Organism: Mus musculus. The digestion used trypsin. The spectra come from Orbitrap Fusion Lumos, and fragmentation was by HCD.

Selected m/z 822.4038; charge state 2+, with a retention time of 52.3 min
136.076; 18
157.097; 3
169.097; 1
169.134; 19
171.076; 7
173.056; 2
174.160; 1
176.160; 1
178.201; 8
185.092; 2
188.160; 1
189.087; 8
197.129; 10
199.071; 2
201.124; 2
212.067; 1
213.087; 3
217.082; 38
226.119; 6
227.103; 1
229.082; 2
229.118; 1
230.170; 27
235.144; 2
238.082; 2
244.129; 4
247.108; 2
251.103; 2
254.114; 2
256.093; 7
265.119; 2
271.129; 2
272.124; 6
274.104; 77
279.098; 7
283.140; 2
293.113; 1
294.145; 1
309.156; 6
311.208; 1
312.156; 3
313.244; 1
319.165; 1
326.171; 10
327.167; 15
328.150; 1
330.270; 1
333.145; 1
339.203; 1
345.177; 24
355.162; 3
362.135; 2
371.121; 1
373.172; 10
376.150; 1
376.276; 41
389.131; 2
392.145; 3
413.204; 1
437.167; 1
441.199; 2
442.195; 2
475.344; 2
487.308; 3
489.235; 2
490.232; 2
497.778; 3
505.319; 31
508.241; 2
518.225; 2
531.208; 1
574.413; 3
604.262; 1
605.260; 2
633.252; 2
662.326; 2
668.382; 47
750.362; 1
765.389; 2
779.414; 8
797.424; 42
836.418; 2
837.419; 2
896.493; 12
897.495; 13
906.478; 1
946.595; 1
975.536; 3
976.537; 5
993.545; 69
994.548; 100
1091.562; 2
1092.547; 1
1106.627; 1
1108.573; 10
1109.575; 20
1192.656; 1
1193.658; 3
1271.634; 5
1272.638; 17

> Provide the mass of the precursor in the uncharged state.
Neutral mass = 2 × (m/z − 1.00728) = 1642.793 Da.

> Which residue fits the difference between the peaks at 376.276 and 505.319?
A difference of 129.043 is observed; it matches glutamate (E), residue mass 129.043.

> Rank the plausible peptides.
TDGVYDPVEYEK[TMT6plex]
Certainty: 99%

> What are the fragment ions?
136.08 (imm Y) | 157.10 (GV internal) | 169.13 (PV-28 internal) | 173.06 (DG internal) | 185.09 (DP-28 internal) | 189.09 (a2) | 197.13 (PV internal) | 199.07 (b2-18) | 201.12 (VE-28 internal) | 213.09 (DP internal) | 217.08 (b2) | 229.12 (VE internal) | 230.17 (tag ion) | 251.10 (YD-28 internal) | 256.09 (b3-18) | 265.12 (EY-28 internal) | 272.12 (DGV internal) | 274.10 (b3) | 279.10 (YD internal) | 293.11 (EY internal) | 312.16 (DPV internal) | 326.17 (PVE internal) | 345.18 (a4) | 355.16 (b4-18) | 373.17 (b4) | 376.15 (YDP internal) | 376.28 (y1) | 441.20 (DPVE internal) | 487.31 (y2-18) | 489.24 (PVEY internal) | 505.32 (y2) | 518.23 (b5-18) | 633.25 (b6-18) | 668.38 (y3) | 779.41 (y4-18) | 797.42 (y4) | 896.49 (y5) | 897.50 (y5 M+1) | 975.54 (y6-18) | 993.55 (y6) | 1108.57 (y7) | 1271.63 (y8)

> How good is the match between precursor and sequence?
Against the calculated m/z of 822.4037, the error is +0.1 ppm.

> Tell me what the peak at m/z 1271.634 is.
The ion observed at m/z 1271.634 is y8. It represents the last 8 residues (YDPVEYEK), charge 1+.

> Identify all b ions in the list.
b2, b3 and b4.